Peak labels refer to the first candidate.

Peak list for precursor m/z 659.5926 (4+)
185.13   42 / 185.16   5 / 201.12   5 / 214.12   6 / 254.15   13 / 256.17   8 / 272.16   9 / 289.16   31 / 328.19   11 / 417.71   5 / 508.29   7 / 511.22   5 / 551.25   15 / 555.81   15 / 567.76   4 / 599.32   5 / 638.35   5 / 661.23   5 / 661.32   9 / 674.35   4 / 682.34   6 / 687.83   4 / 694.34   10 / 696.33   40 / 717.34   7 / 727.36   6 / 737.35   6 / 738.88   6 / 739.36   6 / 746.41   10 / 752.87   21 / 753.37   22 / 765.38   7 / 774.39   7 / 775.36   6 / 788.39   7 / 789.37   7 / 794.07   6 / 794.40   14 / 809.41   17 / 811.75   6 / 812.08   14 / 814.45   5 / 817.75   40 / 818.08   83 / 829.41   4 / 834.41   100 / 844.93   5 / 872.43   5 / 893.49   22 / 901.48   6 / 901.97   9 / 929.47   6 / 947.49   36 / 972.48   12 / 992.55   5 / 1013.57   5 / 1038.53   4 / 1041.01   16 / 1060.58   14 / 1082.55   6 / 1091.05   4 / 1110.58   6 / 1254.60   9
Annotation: [(834.41, "y7"), (818.08, "y22+++ M+1"), (185.13, "b2"), (817.75, "y22+++"), (947.49, "y8"), (289.16, "y2"), (893.49, "b9"), (1041.01, "y18++"), (551.25, "y4"), (1060.58, "y9"), (254.15, "internal-IAS-H2O"), (972.48, "y17++"), (694.34, "y18+++"), (272.16, "internal-IAS"), (901.97, "b17++ M+1"), (256.17, "b3"), (788.39, "b15++"), (737.35, "y6"), (794.07, "y21+++"), (901.48, "b17++"), (727.36, "y19+++"), (844.93, "b16++"), (201.12, "internal-SL"), (599.32, "y10++"), (417.71, "y7++")]
Proposed peptide: AIASLVHSNTLDSEHIIPSVFDNR (99%)
Mods: none | Calculated monoisotopic mass: 2634.3402 Da | Precursor error: +0.4 ppm | Explained intensity: 60% | Backbone bonds with an ion: 13 of 23 | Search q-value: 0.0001 | Protein: Malic enzyme (me, P72661) | Position in protein: 419-442 | Neutral mass: 2634.341 Da | Order not fixed by the main ion series: A1-I2, S4-L5, S8-N9, T10-E14, S19-V20, F21-D22, N23-R24

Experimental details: This one is from Synechocystis sp. PCC 6803 substr. GT-S. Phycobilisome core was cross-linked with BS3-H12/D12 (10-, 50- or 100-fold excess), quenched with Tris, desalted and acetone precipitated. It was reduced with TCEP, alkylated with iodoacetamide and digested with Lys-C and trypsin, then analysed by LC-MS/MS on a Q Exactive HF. Sample conditions: treatment: BS3 chemical cross-linking. Proteins were proteolysed with trypsin. Recorded on Q Exactive HF.